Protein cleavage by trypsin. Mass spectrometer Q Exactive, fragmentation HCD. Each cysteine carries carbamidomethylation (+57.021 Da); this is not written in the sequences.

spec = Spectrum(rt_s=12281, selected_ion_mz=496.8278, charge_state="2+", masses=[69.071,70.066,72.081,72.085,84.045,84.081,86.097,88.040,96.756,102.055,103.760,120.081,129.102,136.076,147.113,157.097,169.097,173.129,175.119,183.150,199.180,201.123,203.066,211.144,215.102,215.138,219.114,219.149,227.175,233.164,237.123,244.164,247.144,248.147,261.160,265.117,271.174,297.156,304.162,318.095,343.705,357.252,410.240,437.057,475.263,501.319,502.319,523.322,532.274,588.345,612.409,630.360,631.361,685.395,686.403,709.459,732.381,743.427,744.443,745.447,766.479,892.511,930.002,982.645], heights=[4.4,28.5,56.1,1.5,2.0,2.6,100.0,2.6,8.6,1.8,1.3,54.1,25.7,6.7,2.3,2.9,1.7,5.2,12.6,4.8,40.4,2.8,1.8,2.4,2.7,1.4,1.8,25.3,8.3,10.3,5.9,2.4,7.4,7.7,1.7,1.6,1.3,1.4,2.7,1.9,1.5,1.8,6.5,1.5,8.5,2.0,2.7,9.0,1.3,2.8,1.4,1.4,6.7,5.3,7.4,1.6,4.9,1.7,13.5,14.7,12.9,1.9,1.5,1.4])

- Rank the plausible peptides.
  IIGPAAILPK, confident, 99%

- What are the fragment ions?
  [(70.066, "Imm-P"), (84.081, "Imm-K-NH3"), (86.097, "Imm-L/I"), (129.102, "y1-H2O+"), (147.113, "y1+"), (199.180, "a2+"), (227.175, "b2+"), (244.164, "y2+"), (297.156, "int(GPAA)"), (357.252, "y3+"), (523.322, "b6+"), (612.409, "y6+"), (709.459, "y7+"), (766.479, "y8+")]

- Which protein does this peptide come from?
  NADH dehydrogenase [ubiquinone] 1 alpha subcomplex assembly factor 3 (TRIADDRAFT_52393, B3RI92, Trichoplax adhaerens), residues 65 to 74.

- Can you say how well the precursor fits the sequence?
  The mass error is -2.0 ppm, as the calculated m/z is 496.8288.

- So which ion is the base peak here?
  m/z 86.097 is identified as Imm-L/I, representing the immonium ion of leucine or isoleucine.

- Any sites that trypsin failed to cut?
  The peptide contains none.